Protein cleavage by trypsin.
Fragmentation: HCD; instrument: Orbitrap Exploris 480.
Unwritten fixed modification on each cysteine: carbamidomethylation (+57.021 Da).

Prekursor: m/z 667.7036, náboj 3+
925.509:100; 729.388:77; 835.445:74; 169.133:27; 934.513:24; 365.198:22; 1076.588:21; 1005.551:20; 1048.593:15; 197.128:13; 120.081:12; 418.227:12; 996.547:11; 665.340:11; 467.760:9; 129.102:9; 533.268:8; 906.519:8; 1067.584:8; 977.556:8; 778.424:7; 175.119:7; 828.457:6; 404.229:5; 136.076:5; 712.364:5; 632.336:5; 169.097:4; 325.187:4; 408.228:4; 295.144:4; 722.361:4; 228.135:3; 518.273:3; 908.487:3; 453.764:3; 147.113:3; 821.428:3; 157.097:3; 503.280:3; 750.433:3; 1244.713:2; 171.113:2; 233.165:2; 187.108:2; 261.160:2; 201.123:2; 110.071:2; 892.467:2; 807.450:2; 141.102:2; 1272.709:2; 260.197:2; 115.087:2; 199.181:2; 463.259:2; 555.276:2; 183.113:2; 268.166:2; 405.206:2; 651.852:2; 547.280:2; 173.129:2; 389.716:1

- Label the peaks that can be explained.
  175.119 (y1 +R), 405.206 (y3 +TE), 533.268 (y4 +Q), 632.336 (y5 +V), 729.388 (y6 +P), 365.198 (y6++), 828.457 (y7 +V), 925.509 (y8 +P), 463.259 (y8++), 996.547 (y9 +A), 1067.584 (y10 +A), 518.273 (b4), 665.340 (b5 +F), 778.424 (b6 +I), 389.716 (b6++), 835.445 (b7 +G), 418.227 (b7++), 934.513 (b8 +V), 467.760 (b8++), 1005.551 (b9 +A), 503.280 (b9++), 1076.588 (b10 +A), 1272.709 (b12 +PV), 712.364 (y6-NH3), 908.487 (y8-NH3), 750.433 (a6), 807.450 (a7), 906.519 (a8), 977.556 (a9), 1048.593 (a10), 1244.713 (a12), 129.102 (int GV-CO), 141.102 (int AP-CO), 157.097 (int GV), 169.097 (int AP), 169.133 (int PV-CO), 171.113 (int IG), 197.128 (int PV), 228.135 (int VQ), 233.165 (int FI-CO), 261.160 (int FI), 268.166 (int APV), 325.187 (int PVQ), 555.276 (int PVQTE), 120.081 (immonium F)

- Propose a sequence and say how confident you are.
  1. DRFVFIGVAAPVPVQTER	near certain

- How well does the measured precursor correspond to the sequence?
  We calculate m/z 667.7021, so the error is +2.3 ppm.